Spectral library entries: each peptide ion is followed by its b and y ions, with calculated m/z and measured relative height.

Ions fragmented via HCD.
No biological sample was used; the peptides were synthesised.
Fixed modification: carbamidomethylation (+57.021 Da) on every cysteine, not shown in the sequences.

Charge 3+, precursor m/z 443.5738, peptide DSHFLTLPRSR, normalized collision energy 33
m/z:175.119 ab:4 assignment:y1
m/z:203.066 ab:1 assignment:b2
m/z:258.156 ab:3 assignment:y4^2+
m/z:262.151 ab:1 assignment:y2
m/z:314.698 ab:3 assignment:y5^2+
m/z:340.125 ab:9 assignment:b3
m/z:365.222 ab:9 assignment:y6^2+
m/z:421.764 ab:37 assignment:y7^2+
m/z:487.194 ab:3 assignment:b4
m/z:495.298 ab:100 assignment:y8^2+
m/z:515.305 ab:5 assignment:y4
m/z:534.285 ab:1 assignment:b9^2+
m/z:563.828 ab:12 assignment:y9^2+
m/z:600.278 ab:1 assignment:b5
m/z:607.344 ab:1 assignment:y10^2+
m/z:628.389 ab:2 assignment:y5
m/z:701.325 ab:1 assignment:b6
m/z:729.437 ab:5 assignment:y6
m/z:842.521 ab:1 assignment:y7
m/z:989.589 ab:1 assignment:y8

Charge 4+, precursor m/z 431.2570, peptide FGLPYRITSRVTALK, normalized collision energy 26
m/z:147.113 ab:7 assignment:y1
m/z:205.097 ab:8 assignment:b2
m/z:260.197 ab:1 assignment:y2
m/z:318.181 ab:2 assignment:b3
m/z:331.234 ab:1 assignment:y3
m/z:382.244 ab:1 assignment:y10^3+
m/z:387.745 ab:1 assignment:y7^2+
m/z:430.915 ab:3 assignment:b11^3+
m/z:436.598 ab:1 assignment:y11^3+
m/z:438.269 ab:1 assignment:y8^2+
m/z:464.598 ab:1 assignment:b12^3+
m/z:468.949 ab:66 assignment:y12^3+
m/z:488.277 ab:1 assignment:b13^3+
m/z:494.811 ab:1 assignment:y9^2+
m/z:506.644 ab:24 assignment:y13^3+
m/z:525.651 ab:100 assignment:y14^3+
m/z:654.393 ab:1 assignment:y11^2+
m/z:696.393 ab:1 assignment:b12^2+
m/z:702.920 ab:9 assignment:y12^2+
m/z:731.912 ab:2 assignment:b13^2+

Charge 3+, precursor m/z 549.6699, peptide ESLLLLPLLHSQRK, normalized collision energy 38
m/z:147.113 ab:3 assignment:y1
m/z:217.082 ab:9 assignment:b2
m/z:303.214 ab:2 assignment:y2
m/z:328.185 ab:9 assignment:y5^2+
m/z:330.166 ab:7 assignment:b3
m/z:384.727 ab:12 assignment:y6^2+
m/z:431.272 ab:3 assignment:y3
m/z:441.269 ab:8 assignment:y7^2+
m/z:443.250 ab:1 assignment:b4
m/z:489.796 ab:100 assignment:y8^2+
m/z:518.305 ab:20 assignment:y4
m/z:546.338 ab:25 assignment:y9^2+
m/z:602.880 ab:7 assignment:y10^2+
m/z:655.363 ab:40 assignment:y5
m/z:659.422 ab:3 assignment:y11^2+
m/z:768.448 ab:24 assignment:y6
m/z:881.532 ab:11 assignment:y7
m/z:978.584 ab:49 assignment:y8
m/z:1091.668 ab:3 assignment:y9
m/z:1204.752 ab:2 assignment:y10

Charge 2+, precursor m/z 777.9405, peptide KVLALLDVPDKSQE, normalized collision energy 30
m/z:148.060 ab:2 assignment:y1
m/z:228.171 ab:10 assignment:b2
m/z:276.119 ab:9 assignment:y2
m/z:341.255 ab:15 assignment:b3
m/z:363.151 ab:9 assignment:y3
m/z:412.292 ab:18 assignment:b4
m/z:491.246 ab:13 assignment:y4
m/z:525.376 ab:31 assignment:b5
m/z:596.869 ab:1 assignment:b11^2+
m/z:606.273 ab:5 assignment:y5
m/z:638.460 ab:24 assignment:b6
m/z:640.385 ab:5 assignment:b12^2+
m/z:664.359 ab:1 assignment:y12^2+
m/z:703.326 ab:100 assignment:y6
m/z:753.487 ab:27 assignment:b7
m/z:802.394 ab:31 assignment:y7
m/z:852.555 ab:47 assignment:b8
m/z:917.421 ab:28 assignment:y8
m/z:1030.505 ab:28 assignment:y9
m/z:1064.635 ab:6 assignment:b10
m/z:1143.589 ab:16 assignment:y10
m/z:1192.730 ab:4 assignment:b11
m/z:1214.626 ab:12 assignment:y11
m/z:1279.762 ab:4 assignment:b12
m/z:1327.710 ab:13 assignment:y12
m/z:1426.779 ab:2 assignment:y13

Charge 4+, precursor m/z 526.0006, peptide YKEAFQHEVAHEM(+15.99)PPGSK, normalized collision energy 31
m/z:147.113 ab:22 assignment:y1
m/z:234.145 ab:5 assignment:y2
m/z:243.140 ab:4 assignment:y5^2+
m/z:291.166 ab:4 assignment:y3
m/z:292.166 ab:26 assignment:b2
m/z:381.179 ab:5 assignment:y7^2+
m/z:388.219 ab:7 assignment:y4
m/z:421.208 ab:12 assignment:b3
m/z:445.543 ab:19 assignment:y12^3+
m/z:449.708 ab:9 assignment:y8^2+
m/z:452.719 ab:7 assignment:b7^2+
m/z:485.227 ab:21 assignment:y9^2+
m/z:485.272 ab:30 assignment:y5
m/z:488.230 ab:6 assignment:y13^3+
m/z:490.565 ab:14 assignment:b12^3+
m/z:492.245 ab:5 assignment:b4
m/z:517.241 ab:28 assignment:b8^2+
m/z:534.761 ab:8 assignment:y10^2+
m/z:537.252 ab:15 assignment:y14^3+
m/z:539.577 ab:21 assignment:b13^3+
m/z:560.931 ab:26 assignment:y15^3+
m/z:566.775 ab:5 assignment:b9^2+
m/z:599.282 ab:38 assignment:y11^2+
m/z:602.293 ab:12 assignment:b10^2+
m/z:603.946 ab:100 assignment:y16^3+
m/z:604.279 ab:97 assignment:b15^3+
m/z:632.307 ab:15 assignment:y6
m/z:639.314 ab:7 assignment:b5
m/z:646.644 ab:49 assignment:y17^3+
m/z:652.297 ab:11 assignment:b17^3+
m/z:667.812 ab:29 assignment:y12^2+
m/z:670.823 ab:14 assignment:b11^2+
m/z:731.841 ab:11 assignment:y13^2+
m/z:735.344 ab:6 assignment:b12^2+
m/z:761.350 ab:9 assignment:y7
m/z:767.372 ab:6 assignment:b6
m/z:808.862 ab:10 assignment:b13^2+
m/z:840.894 ab:6 assignment:y15^2+
m/z:905.415 ab:4 assignment:y16^2+
m/z:905.914 ab:6 assignment:b15^2+

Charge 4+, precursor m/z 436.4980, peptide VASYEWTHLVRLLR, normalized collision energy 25
m/z:171.113 ab:27 assignment:b2
m/z:453.803 ab:11 assignment:y7^2+
m/z:495.949 ab:36 assignment:y11^3+
m/z:504.327 ab:27 assignment:y8^2+
m/z:524.960 ab:66 assignment:y12^3+
m/z:548.639 ab:69 assignment:y13^3+
m/z:597.367 ab:66 assignment:y9^2+
m/z:661.888 ab:100 assignment:y10^2+
m/z:743.420 ab:29 assignment:y11^2+
m/z:786.936 ab:11 assignment:y12^2+

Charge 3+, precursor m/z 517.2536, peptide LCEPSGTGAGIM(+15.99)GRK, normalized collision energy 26
m/z:147.113 ab:1 assignment:y1
m/z:274.122 ab:28 assignment:b2
m/z:339.192 ab:1 assignment:y6^2+
m/z:360.235 ab:1 assignment:y3
m/z:374.710 ab:1 assignment:y7^2+
m/z:403.165 ab:11 assignment:b3
m/z:403.221 ab:2 assignment:y8^2+
m/z:453.745 ab:1 assignment:y9^2+
m/z:482.256 ab:3 assignment:y10^2+
m/z:507.271 ab:2 assignment:y4
m/z:525.772 ab:6 assignment:y11^2+
m/z:574.298 ab:100 assignment:y12^2+
m/z:620.355 ab:1 assignment:y5
m/z:638.819 ab:57 assignment:y13^2+
m/z:677.376 ab:3 assignment:y6
m/z:718.835 ab:31 assignment:y14^2+
m/z:748.413 ab:2 assignment:y7
m/z:802.340 ab:1 assignment:b8
m/z:805.435 ab:3 assignment:y8
m/z:906.483 ab:1 assignment:y9
m/z:930.399 ab:1 assignment:b10
m/z:963.504 ab:1 assignment:y10
m/z:1050.536 ab:1 assignment:y11
m/z:1147.589 ab:1 assignment:y12